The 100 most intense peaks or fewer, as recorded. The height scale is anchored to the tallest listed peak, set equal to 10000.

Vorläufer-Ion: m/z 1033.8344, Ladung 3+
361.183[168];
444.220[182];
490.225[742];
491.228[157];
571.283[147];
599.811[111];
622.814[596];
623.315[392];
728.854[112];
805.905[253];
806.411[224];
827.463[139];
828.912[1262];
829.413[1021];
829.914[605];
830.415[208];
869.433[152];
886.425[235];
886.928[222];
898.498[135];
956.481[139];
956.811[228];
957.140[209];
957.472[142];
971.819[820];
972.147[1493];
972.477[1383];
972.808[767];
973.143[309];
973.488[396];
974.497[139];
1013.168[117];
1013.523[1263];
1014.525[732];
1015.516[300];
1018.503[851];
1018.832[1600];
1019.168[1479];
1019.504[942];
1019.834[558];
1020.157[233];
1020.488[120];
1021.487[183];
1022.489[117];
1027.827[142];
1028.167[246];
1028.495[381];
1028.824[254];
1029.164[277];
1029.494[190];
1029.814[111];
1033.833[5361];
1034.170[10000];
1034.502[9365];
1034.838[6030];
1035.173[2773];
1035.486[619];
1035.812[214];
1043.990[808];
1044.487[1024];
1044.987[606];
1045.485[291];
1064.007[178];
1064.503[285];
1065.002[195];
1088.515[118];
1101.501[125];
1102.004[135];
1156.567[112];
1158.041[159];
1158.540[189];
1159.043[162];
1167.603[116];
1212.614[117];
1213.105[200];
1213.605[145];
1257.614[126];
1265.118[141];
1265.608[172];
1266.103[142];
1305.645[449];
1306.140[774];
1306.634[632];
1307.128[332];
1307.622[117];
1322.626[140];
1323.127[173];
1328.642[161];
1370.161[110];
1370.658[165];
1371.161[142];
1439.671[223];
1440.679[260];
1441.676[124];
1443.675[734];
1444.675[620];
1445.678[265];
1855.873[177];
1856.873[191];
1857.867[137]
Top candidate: GELRDTILDWEDSLPDRDLALADEAS(fo)R
Chance of being right: 0.85
Modifications: formylation on S26 | Theoretical neutral mass: 3098.4793 Da | Error: +0.7 ppm | Explained intensity: 74% | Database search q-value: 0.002 | Organism: Homo sapiens | Observed mass: 3098.481 Da | Residues whose order the peaks leave open: G1-R4, T6-I7, W10-E11, S13-L14, P15-D16, L19-L21, A22-D23, A25-R27
What each peak is: y_3 +AS(fo)R (361.183), y_4 +E (490.225), y_10 (1088.515), y_11^2 +R (622.814), y_13^2 +PD (728.854), y_15^2 +SL (828.912), y_16^2 +D (886.425), y_18^2 +WE (1043.990), y_19^2 +D (1101.501), y_20^2 +L (1158.041), y_22^2 +TI (1265.118), y_23^2 +D (1322.626), b_5 (571.283), b_8 +TIL (898.498), b_9 +D (1013.523), b_11 +WE (1328.642), b_12 +D (1443.675), b_16 (1855.873), b_18^2 +RD (1064.007), b_21^2 +LAL (1212.614), b_23^2 +AD (1305.645), b_24^2 +E (1370.161), y_13-17 (1439.671), y_18-17^2 (1035.486), precursor-18^3 (1027.827), precursor^3 (1033.833), y_4 iso1 (491.228), y_11^2 iso1 (623.315), y_15^2 iso1 (829.413), y_15^2 iso2 (829.914), y_15^2 iso3 (830.415), y_16^2 iso1 (886.928), b_9 iso1 (1014.525), precursor-18^3 iso1 (1028.167), precursor-18^3 iso2 (1028.495), precursor-18^3 iso3 (1028.824), precursor^3 iso1 (1034.170), precursor^3 iso2 (1034.502), precursor^3 iso3 (1034.838), y_18^2 iso1 (1044.487), y_18^2 iso2 (1044.987), y_18^2 iso3 (1045.485), b_18^2 iso1 (1064.503), b_18^2 iso2 (1065.002), y_19^2 iso1 (1102.004), y_20^2 iso1 (1158.540), y_20^2 iso2 (1159.043), b_23^2 iso1 (1306.140), b_23^2 iso2 (1306.634), b_23^2 iso3 (1307.128), y_23^2 iso1 (1323.127), b_24^2 iso1 (1370.658), b_24^2 iso2 (1371.161), y_13-17 iso1 (1440.679), y_13-17 iso2 (1441.676), b_12 iso1 (1444.675), b_12 iso2 (1445.678), b_16 iso1 (1856.873), b_16 iso2 (1857.867)

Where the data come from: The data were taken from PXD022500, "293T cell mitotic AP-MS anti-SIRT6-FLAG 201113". The sample was obtained from Homo sapiens. Sample details: strain: HEK293T; material: cells; treatment: paclitaxel (mitotic arrest); time: mitosis; medium: DMEM with 10% fetal bovine serum; extract: anti-FLAG immunoprecipitation, in-gel digest. Proteolysis was carried out with trypsin. How were the spectra acquired? On Q Exactive HF, using HCD.